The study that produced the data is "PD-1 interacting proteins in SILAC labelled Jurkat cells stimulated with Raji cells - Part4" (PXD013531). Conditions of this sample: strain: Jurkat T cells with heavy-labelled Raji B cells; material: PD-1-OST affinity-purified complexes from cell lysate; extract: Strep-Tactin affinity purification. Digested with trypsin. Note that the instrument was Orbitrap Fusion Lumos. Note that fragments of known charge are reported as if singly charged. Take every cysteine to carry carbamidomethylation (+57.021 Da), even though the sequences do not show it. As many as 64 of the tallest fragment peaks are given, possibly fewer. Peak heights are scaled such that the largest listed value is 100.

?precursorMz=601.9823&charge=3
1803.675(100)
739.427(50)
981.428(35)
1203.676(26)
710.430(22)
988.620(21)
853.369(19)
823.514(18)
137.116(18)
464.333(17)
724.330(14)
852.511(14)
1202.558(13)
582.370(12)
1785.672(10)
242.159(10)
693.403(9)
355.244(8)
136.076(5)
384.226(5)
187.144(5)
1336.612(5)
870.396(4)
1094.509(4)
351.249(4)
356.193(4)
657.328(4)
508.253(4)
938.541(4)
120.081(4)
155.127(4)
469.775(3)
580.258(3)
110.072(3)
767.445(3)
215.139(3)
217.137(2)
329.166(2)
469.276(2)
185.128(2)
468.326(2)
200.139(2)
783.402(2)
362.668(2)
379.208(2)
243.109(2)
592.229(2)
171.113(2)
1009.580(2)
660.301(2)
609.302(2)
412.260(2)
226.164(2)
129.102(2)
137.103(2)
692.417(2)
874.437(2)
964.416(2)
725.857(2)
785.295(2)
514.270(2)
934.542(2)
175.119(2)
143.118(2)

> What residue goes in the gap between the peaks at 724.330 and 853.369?
Peak-to-peak difference 129.039; matches glutamate (E), residue mass 129.043.

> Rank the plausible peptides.
LGHAETDEQLQNIISK[Label:13C(6)15N(2)], probability 99%

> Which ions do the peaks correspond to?
155.127  y1 +K[Label:13C(6)15N(2)]
242.159  y2 +S
355.244  y3 +I
468.326  y4 +I
582.370  y5 +N
710.430  y6 +Q
823.514  y7 +L
412.260  y7^2+
171.113  b2 +LG
379.208  b4 +HA
508.253  b5 +E
609.302  b6 +T
724.330  b7 +D
362.668  b7^2+
853.369  b8 +E
981.428  b9 +Q
1094.509  b10 +L
1336.612  b12 +QN
137.116  y1-H2O
692.417  y6-H2O
693.403  y6-NH3
934.542  y8-NH3
660.301  b12-NH3^2+
143.118  a2
356.193  int(LQN)
469.276  int(LQNI)
110.072  immonium H

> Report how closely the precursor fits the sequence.
Calculated m/z 601.9824 implies an error of -0.2 ppm.

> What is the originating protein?
Proteasome adapter and scaffold protein ECM29 (ECPAS, Q5VYK3), residues 23 to 38.

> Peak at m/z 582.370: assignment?
Ion y5 is the peak at m/z 582.370: the last 5 residues (NIISK), charge 1+.